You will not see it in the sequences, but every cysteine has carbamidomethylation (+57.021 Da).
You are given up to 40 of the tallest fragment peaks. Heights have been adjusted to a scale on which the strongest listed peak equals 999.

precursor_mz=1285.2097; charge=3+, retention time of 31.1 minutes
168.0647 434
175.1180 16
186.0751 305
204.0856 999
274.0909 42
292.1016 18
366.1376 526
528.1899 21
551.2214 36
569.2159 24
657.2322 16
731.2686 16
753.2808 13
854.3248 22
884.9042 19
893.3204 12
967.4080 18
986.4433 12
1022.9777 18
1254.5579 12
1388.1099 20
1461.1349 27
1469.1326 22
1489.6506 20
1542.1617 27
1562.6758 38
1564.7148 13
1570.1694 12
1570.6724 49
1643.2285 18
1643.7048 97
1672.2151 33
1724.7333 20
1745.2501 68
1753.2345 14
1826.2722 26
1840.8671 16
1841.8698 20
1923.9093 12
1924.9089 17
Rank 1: not identified
Precursor neutral mass: 3852.607 Da

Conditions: The digest was prepared with trypsin. Fragmented using HCD.